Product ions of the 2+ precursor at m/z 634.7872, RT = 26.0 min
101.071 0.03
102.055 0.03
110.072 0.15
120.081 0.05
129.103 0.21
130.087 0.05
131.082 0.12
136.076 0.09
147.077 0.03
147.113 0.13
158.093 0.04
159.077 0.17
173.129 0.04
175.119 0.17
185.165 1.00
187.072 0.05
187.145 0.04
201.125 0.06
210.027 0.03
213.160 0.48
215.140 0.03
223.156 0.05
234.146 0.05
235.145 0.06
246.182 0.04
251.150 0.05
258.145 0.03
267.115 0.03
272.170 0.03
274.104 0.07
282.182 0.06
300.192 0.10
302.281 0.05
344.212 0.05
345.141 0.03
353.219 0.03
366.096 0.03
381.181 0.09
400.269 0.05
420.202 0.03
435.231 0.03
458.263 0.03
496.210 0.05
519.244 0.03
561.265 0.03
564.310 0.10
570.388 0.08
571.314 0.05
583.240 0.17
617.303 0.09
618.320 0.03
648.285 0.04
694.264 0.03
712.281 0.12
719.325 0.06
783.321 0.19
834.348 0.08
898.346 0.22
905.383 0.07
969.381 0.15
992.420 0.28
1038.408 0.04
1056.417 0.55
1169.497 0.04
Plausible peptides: {"VLSADAESDM(+15.99)SK": 0.99}
Chemical formula: C50H85N13O23S | Calculated mass: 1267.5602 Da | Precursor mass error: -0.3 ppm | Cleavages seen: 11 of 11 | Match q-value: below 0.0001 | Protein match: Uncharacterized protein (Esi_0165_0041, D8LGB4) | Protein positions: 2-13 | Species: Ectocarpus siliculosus | Measured neutral mass: 1267.560 Da | Residues whose order the peaks leave open: none
Annotated peaks:
immonium E: 102.055
y1-H2O: 129.103
y1-NH3: 130.087
internal-SA-CO: 131.082
y1: 147.113
internal-SA: 159.077
internal-LS-CO: 173.129
a2: 185.165
internal-AD: 187.072
internal-LS: 201.125
b2: 213.160
y2: 234.146
internal-SAD: 274.104
b3-H2O: 282.182
b3: 300.192
internal-SADA: 345.141
b4-H2O: 353.219
y3: 381.181
y4: 496.210
y5-CH4SO: 519.244
y5: 583.240
y6-CH4SO: 648.285
y6: 712.281
y7-CH4SO: 719.325
y7: 783.321
y8-CH4SO: 834.348
y8: 898.346
y9-CH4SO: 905.383
y9: 969.381
y10-CH4SO: 992.420
y10-H2O: 1038.408
y10: 1056.417
y11: 1169.497

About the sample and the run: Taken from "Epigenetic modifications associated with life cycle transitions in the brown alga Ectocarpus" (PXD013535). The sample was obtained from Ectocarpus siliculosus. Recorded for this sample: strain: Ec32; material: histones from isolated nuclei; extract: acid-extracted histones, SDS-PAGE gel band, protease digest. Enzyme: trypsin. How were the spectra acquired? On Q Exactive HF-X, using HCD.